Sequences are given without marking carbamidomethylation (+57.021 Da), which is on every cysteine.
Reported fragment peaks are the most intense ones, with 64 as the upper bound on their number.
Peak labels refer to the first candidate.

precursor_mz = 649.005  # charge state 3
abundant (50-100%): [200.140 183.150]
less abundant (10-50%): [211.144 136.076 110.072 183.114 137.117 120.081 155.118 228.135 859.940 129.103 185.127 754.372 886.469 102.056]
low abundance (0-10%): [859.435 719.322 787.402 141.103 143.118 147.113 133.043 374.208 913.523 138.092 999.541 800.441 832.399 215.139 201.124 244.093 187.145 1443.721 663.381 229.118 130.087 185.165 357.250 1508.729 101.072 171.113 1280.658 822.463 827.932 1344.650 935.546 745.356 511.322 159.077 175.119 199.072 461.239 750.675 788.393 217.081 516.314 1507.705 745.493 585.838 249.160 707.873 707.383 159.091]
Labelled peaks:
y4 511.32
y6 +EM[Oxidation] 787.40
y7 +V 886.47
y12++ 754.37
y14++ +PI 859.44
b2 +NL 228.14
y1-H2O 137.12
a2 200.14
int PIY 374.21
int PIYS 461.24
int PIYSEE 719.32
immonium E 102.06
immonium Y 136.08
y14++ M+1 859.94
Plausible peptides:
#1 NLPIYSEEIVEM[Oxidation]YK[Label:13C(6)15N(2)]GK[Label:13C(6)15N(2)]: strong
Share of listed intensity explained: 39% | Backbone bonds with an ion: 5 of 15 | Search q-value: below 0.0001 | Protein match: Myosin-9 (MYH9, P35579) | Protein positions: 126-141 | Measured neutral mass: 1943.993 Da

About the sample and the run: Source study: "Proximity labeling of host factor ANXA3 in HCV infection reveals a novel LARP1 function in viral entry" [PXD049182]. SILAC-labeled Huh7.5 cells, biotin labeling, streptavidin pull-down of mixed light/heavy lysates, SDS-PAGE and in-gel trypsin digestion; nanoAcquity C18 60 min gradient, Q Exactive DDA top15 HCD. Conditions of this sample: organism: Homo sapiens; hepatitis C virus; strain: Huh7.5; material: cell lysate streptavidin pull-down; extract: biotinylated proteins, streptavidin enrichment, in-gel trypsin digest. The proteins underwent trypsin digestion. Instrument: Q Exactive, HCD.